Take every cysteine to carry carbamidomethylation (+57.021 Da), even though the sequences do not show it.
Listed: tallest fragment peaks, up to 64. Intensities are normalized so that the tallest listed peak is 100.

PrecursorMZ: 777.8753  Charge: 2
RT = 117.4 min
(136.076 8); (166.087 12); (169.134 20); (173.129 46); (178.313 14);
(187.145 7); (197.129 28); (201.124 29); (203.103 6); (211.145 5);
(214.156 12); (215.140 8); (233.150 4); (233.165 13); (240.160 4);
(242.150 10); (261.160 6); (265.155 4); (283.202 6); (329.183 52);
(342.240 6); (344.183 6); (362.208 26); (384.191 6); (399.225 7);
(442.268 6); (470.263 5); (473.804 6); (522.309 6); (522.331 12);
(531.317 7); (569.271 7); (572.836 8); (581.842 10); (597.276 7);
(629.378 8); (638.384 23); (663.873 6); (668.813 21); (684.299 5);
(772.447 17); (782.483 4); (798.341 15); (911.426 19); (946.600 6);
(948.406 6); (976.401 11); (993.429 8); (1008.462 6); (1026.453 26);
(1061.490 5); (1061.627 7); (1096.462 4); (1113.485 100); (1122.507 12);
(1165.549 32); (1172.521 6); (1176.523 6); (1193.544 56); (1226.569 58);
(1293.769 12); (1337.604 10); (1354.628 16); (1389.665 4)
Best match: SIQISDINDNAPVF with a sodium ion in place of a proton (+21.982 Da) (unlocalised)
Match confidence: fairly confident
Taxon: Homo sapiens | Measured neutral mass: 1553.736 Da
Fragment ions:
166.087 → y(1)
169.134 → int PV-CO
173.129 → a(2)
197.129 → int PV
201.124 → b(2)
214.156 → int IQ-CO
242.150 → int IQ
265.155 → y(2)
329.183 → b(3)
362.208 → y(3)
442.268 → b(4)
684.299 → y(6)
798.341 → y(7)
911.426 → y(8)
1008.462 → b(9)
1026.453 → y(9)
1096.462 → y(10)-NH3
1113.485 → y(10)
1122.507 → b(10)
1165.549 → a(11)
1176.523 → b(11)-NH3
1193.544 → b(11)
1226.569 → y(11)
1337.604 → y(12)-NH3
1354.628 → y(12)
1389.665 → b(13)

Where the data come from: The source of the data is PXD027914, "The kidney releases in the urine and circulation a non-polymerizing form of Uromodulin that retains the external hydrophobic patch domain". Sample: Homo sapiens. Protein digestion was performed with chymotrypsin. Acquired with HCD fragmentation.